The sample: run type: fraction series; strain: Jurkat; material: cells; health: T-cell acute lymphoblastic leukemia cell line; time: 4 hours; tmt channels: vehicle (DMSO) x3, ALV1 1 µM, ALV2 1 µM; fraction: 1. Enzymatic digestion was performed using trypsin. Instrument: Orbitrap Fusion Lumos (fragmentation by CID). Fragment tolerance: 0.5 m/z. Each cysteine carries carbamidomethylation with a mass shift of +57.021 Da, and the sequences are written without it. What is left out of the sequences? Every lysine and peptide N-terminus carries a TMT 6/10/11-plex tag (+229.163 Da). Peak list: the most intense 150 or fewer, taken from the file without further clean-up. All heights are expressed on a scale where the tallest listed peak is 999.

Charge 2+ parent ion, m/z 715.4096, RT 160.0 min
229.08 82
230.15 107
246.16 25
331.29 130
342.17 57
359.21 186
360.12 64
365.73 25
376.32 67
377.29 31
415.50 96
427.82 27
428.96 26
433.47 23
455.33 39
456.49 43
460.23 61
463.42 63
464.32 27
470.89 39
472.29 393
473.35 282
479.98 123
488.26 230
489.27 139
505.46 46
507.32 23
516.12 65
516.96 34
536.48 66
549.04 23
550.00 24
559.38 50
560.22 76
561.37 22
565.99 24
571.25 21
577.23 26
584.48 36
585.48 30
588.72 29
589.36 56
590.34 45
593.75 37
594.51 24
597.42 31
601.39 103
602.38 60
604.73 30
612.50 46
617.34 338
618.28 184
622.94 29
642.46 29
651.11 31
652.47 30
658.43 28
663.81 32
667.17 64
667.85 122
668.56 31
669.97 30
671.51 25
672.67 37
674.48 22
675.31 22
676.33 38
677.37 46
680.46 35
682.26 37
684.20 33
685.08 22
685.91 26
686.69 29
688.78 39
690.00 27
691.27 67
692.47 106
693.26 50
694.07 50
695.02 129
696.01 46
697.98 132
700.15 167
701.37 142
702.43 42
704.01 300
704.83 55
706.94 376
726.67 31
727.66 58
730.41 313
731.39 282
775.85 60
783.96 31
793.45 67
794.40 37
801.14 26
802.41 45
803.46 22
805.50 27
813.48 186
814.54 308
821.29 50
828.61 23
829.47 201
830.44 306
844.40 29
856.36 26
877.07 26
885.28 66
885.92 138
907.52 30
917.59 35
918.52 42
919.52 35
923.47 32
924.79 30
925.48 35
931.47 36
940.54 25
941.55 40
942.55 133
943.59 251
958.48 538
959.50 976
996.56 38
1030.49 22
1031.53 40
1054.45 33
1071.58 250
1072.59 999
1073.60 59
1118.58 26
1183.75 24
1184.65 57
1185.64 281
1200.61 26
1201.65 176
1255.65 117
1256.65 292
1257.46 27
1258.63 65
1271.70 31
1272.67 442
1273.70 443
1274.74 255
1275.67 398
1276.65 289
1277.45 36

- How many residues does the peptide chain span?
  10 residues.

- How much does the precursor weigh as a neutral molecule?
  A neutral mass of 1428.805 Da follows from (m/z − 1.00728) × 2.

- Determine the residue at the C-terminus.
  Arginine (R)

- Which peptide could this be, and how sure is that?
  EEELVELLAR
How sure: 0.99
Competing matches: nothing close

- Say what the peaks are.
  958.48 is b6 | 472.29 is y4 | 617.34 is b3 | 730.41 is b4 | 1071.58 is y9 or b7 | 488.26 is b2 | 829.47 is b5 | 813.48 is y7 | 359.21 is y3 or b1 | 942.55 is y8 | 331.29 is a1 | 1255.65 is b9 | 601.39 is y5 | 229.08 is y2-17 | 460.23 is a2 | 1184.65 is b8 | 589.36 is a3 | 455.33 is y4-17 | 246.16 is y2 | 940.54 is b6-18